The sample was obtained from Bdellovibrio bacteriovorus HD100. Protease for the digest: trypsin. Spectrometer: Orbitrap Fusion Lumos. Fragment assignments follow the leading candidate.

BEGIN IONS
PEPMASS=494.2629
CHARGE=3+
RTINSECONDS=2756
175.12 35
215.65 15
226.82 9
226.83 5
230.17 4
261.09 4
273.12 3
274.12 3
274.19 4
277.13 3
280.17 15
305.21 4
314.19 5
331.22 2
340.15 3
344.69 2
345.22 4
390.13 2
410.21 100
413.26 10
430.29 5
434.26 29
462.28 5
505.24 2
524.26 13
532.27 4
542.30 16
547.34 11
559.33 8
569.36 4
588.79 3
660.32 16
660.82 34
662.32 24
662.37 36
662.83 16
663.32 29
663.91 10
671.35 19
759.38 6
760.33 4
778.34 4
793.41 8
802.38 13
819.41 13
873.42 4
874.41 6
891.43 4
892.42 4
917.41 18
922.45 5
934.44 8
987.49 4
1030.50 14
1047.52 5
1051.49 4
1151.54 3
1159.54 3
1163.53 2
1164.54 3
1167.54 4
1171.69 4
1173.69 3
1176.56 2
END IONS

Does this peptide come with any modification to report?
Yes. The peptide carries the following: a TMTpro tag on the N-terminus.

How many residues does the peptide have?
Its length is 9 residues.

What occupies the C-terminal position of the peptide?
Arginine, R.

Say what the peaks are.
175.12 y1 +R, 331.22 y2 +R, 430.29 y3 +V, 215.65 y3²⁺, 559.33 y4 +E, 280.17 y4²⁺, 344.69 y5²⁺ +E, 819.41 y6 +M, 410.21 y6²⁺, 934.44 y7 +D, 1047.52 y8 +I, 524.26 y8²⁺, 434.26 b1 +[TMTpro]-E, 547.34 b2 +I, 662.37 b3 +D, 793.41 b4 +M, 922.45 b5 +E, 1051.49 b6 +E, 314.19 y2-NH3, 413.26 y3-NH3, 542.30 y4-NH3, 671.35 y5-NH3, 802.38 y6-NH3, 917.41 y7-NH3, 1030.50 y8-NH3, 261.09 int. ME, 390.13 int. MEE, 305.21 whole tag

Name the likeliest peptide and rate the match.
[TMTpro]-EIDMEEVRR 99%

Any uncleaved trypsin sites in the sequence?
The sequence shows 1: after R8.

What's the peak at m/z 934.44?
m/z 934.44 is due to y7, that is, the last 7 residues (DMEEVRR), charge 1+.